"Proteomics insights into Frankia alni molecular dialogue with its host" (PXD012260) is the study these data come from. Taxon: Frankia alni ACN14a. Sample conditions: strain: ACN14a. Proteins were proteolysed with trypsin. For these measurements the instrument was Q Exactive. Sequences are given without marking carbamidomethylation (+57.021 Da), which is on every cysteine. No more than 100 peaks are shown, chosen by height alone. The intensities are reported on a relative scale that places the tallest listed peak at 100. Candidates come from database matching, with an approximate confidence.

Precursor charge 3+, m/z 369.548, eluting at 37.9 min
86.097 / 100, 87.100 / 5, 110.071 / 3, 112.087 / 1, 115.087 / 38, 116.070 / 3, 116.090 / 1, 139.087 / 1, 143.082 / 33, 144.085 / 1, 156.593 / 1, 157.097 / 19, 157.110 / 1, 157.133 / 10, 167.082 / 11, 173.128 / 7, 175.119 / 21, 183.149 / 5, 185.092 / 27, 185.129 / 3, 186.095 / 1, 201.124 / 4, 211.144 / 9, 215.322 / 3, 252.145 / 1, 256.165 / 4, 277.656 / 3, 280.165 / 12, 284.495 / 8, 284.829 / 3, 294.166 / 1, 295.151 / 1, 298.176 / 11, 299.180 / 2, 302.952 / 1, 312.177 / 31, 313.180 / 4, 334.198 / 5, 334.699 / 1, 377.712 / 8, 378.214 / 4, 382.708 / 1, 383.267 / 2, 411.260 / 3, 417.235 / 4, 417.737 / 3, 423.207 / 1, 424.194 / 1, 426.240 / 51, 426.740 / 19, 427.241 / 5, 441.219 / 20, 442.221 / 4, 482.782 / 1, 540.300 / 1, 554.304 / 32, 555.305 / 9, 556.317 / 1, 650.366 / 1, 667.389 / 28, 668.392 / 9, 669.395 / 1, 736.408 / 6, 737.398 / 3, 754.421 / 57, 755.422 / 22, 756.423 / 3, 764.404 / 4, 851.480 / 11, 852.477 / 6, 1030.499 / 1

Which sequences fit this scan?
AALPSLLEHR (0.99)

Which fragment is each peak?
86.097: imm L/I
87.100: imm L/I isotope
110.071: imm H
112.087: imm R-NH3
115.087: a2
116.090: a2 isotope
143.082: b2
144.085: b2 isotope
156.593: y2++
157.097: int. PS-CO
157.110: y1-H2O
157.133: int. AL-CO
167.082: int. PS-H2O
173.128: int. SL-CO
175.119: y1
183.149: int. LP-CO
185.092: int. PS
185.129: int. AL
186.095: int. PS isotope
201.124: int. SL
211.144: int. LP
256.165: b3
277.656: y4++
280.165: int. LPS-H2O
284.495: y7+++
284.829: y7+++ isotope
294.166: y2-H2O
295.151: y2-NH3
298.176: int. LPS
299.180: int. LPS isotope
312.177: y2
313.180: y2 isotope
334.198: y5++
334.699: y5++ isotope
377.712: y6++
378.214: y6++ isotope
411.260: int. LPSL
417.235: y7-H2O++
417.737: y7-H2O++ isotope
423.207: y3-H2O
424.194: y3-NH3
426.240: y7++
426.740: y7++ isotope
427.241: y7++ 2nd isotope
441.219: y3
442.221: y3 isotope
482.782: y8++
540.300: int. PSLLE
554.304: y4
555.305: y4 isotope
650.366: y5-NH3
667.389: y5
668.392: y5 isotope
669.395: y5 2nd isotope
736.408: y6-H2O
737.398: y6-NH3
754.421: y6
755.422: y6 isotope
756.423: y6 2nd isotope
851.480: y7
852.477: y7 isotope